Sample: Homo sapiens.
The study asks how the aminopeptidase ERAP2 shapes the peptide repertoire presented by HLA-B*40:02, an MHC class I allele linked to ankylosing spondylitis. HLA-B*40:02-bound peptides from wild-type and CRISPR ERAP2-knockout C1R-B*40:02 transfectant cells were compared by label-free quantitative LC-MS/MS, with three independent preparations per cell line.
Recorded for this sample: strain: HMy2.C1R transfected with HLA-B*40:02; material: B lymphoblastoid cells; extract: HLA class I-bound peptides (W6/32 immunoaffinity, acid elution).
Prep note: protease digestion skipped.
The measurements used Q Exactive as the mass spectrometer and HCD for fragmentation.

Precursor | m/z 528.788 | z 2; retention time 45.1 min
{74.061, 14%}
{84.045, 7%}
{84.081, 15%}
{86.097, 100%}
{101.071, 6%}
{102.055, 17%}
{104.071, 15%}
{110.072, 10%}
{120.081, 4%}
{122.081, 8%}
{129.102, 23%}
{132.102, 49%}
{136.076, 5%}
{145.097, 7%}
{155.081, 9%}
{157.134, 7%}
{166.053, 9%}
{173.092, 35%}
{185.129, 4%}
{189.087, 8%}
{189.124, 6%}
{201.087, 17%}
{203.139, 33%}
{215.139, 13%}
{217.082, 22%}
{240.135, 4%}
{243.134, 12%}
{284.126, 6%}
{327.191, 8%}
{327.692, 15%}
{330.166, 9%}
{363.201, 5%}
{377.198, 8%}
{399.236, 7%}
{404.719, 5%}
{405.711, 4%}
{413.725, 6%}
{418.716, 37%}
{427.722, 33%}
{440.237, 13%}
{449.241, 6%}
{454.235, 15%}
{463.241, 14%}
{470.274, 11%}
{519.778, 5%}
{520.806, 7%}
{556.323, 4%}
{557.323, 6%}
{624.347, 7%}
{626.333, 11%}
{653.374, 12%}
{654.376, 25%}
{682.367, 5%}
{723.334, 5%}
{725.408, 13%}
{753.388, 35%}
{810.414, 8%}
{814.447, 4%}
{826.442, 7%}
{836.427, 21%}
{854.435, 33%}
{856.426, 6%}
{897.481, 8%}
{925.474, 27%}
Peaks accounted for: imm L/I at 86.097 | y(1)+ at 132.102 | b(8)-H2O++ at 418.716 | TA internal at 173.092 | b(7)+ at 753.388 | y(2)+ at 203.139 | b(8)+ at 854.435 | b(8)++ at 427.722 | b(9)+ at 925.474 | b(8)-H2O+ at 836.427 | imm E at 102.055 | b(9)-H2O++ at 454.235 | b(9)++ at 463.241 | imm T at 74.061 | a(2)+ at 215.139 | b(2)+ at 243.134 | b(4)+ at 470.274 | PG internal at 155.081 | b(7)++ at 377.198 | a(9)+ at 897.481 | imm E-H2O at 84.045 | b(6)+ at 624.347 | TA-CO internal at 145.097 | b(3)+ at 399.236 | a(8)+ at 826.442 | PGE internal at 284.126 | p-H2O++ at 519.778 | y(2)-H2O+ at 185.129 | y(8)+ at 814.447
Putative peptide: LERAPGETAL - 0.99
Mods: none | Chemical formula: C45H77N13O16 | Monoisotopic mass: 1055.5611 Da | Taxon: Homo sapiens | Measured neutral mass: 1055.561 Da